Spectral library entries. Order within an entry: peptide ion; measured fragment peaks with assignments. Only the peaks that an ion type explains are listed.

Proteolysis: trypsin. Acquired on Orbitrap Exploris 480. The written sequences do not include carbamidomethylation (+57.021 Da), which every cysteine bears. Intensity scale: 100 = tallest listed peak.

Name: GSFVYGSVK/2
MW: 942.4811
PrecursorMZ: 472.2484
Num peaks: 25
117.0657 8 a_2
120.0806 86 F immonium
129.1021 15 y_1-H2O
130.0861 8 y_1-NH3
136.0755 37 Y immonium
145.0606 6 b_2
147.1126 19 y_1
219.1493 21 FV-CO internal
221.0922 8 YG internal
235.1450 3 VY-CO internal
246.1813 10 y_2
247.1444 6 FV internal
263.1394 3 VY internal
274.1191 26 b_3-H2O
290.1138 8 YGS-H2O internal
292.1294 7 b_3
308.1240 13 YGS internal
333.2129 6 y_3
390.2342 21 y_4
407.1919 5 VYGS internal
535.2877 6 y_5-H2O
553.2974 100 y_5
634.3495 3 y_6-H2O
652.3657 64 y_6
799.4343 21 y_7
P(correct): 0.99

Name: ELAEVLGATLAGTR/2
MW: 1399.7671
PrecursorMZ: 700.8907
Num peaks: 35
173.0920 1 AT internal
175.1189 3 y_1
185.1286 1 LA internal
201.0870 17 AE internal
201.1233 4 EV-CO internal
213.1598 1 VL internal
215.1391 17 a_2
225.1234 3 b_2-H2O
229.1185 2 EV internal
243.1343 12 b_2
296.1606 8 b_3-H2O
300.1555 9 AEV internal
314.1712 9 b_3
333.1880 4 y_3
342.2019 2 EVL internal
404.2249 4 y_4
413.2395 4 LAEV internal
415.2183 2 a_4
425.2032 10 b_4-H2O
443.2133 12 b_4
514.2875 4 a_5
517.3083 5 y_5
524.2719 3 b_5-H2O
542.2814 5 b_5
618.3563 14 y_6
689.3939 15 y_7
728.4016 2 y_8-H2O
746.4149 100 y_8
841.4871 1 y_9-H2O
842.4769 2 y_9-NH3
859.4985 97 y_9
958.5671 40 y_10
1069.5984 2 y_11-H2O
1087.6101 28 y_11
1158.6470 28 y_12
P(correct): 0.99

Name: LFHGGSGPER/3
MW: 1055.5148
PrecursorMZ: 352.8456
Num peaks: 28
110.0712 46 H immonium
112.0868 4 R-NH3 immonium
120.0807 52 F immonium
175.1190 30 y_1
195.0875 8 HG internal
233.1650 7 a_2
257.1400 13 FH-CO internal
285.1349 34 FH internal
286.1537 12 y_2-H2O
287.1364 3 y_2-NH3
304.1614 29 y_2
342.1563 3 FHG internal
384.1870 4 y_3-NH3
398.2179 5 b_3
401.2139 81 y_3
458.2375 24 y_4
512.2615 3 b_5
545.2674 4 y_5
599.2981 4 b_6
602.2886 12 y_6
638.3030 3 b_7-H2O
641.3003 10 y_7-H2O
656.3138 6 b_7
659.3103 100 y_7
778.3594 10 y_8-H2O
796.3616 64 y_8
925.4250 7 y_9-H2O
943.4374 12 y_9
P(correct): 0.99

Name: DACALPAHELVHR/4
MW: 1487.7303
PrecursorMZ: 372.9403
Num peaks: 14
110.0712 44 H immonium
112.0869 9 R-NH3 immonium
133.0429 18 C(cam) immonium
159.0762 42 a_2
175.1189 93 y_1
187.0714 13 b_2
347.1029 10 b_3
387.2027 33 y_6-NH3++
524.3292 31 y_4
548.2822 10 PAHEL internal
653.3729 48 y_5
790.4324 81 y_6
861.4685 46 y_7
958.5256 100 y_8
P(correct): 0.90
Other contenders: DACALPAHELHVR (0.10)